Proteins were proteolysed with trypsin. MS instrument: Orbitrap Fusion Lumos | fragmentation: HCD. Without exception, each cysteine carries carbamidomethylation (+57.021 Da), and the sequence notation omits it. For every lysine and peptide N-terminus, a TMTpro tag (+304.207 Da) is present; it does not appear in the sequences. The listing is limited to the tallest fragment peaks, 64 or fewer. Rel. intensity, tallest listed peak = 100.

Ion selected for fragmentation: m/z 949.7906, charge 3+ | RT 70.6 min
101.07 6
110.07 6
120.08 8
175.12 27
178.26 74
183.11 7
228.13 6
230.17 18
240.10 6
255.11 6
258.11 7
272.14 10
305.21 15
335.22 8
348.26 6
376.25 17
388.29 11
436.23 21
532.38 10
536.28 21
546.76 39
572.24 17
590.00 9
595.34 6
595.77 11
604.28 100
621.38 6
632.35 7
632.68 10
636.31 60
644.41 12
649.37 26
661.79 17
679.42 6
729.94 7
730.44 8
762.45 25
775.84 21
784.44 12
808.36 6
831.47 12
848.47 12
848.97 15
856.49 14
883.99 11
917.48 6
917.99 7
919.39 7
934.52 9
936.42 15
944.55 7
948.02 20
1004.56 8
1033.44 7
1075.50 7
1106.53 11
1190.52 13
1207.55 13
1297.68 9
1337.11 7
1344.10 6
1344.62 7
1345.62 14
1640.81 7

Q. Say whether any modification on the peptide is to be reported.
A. Yes, list deamidation on N12.

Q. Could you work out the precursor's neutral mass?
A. The calculation (m/z − 1.00728) × 3 returns 2846.350 Da.

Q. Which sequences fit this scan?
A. ACLISLGYDVEN(deam)DRQGDAEFNR
How sure: secure

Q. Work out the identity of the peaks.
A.
101.07  immonium Q
120.08  immonium F
175.12  y1
272.14  y2-NH3
305.21  cleaved tag
348.26  a1
376.25  b1
436.23  y3
536.28  b2
546.76  y9++
595.77  y10-NH3++
604.28  y10++
621.38  a3
636.31  y5
649.37  b3
661.79  y11++
762.45  b4
775.84  y13++
808.36  y7
831.47  b5-H2O
919.39  y8-NH3
936.42  y8
944.55  b6-H2O
1075.50  y9-NH3
1106.53  b17++
1190.52  y10-NH3
1207.55  y10
1297.68  b9
1640.81  b12

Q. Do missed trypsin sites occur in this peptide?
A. Total missed: 1 (after R14).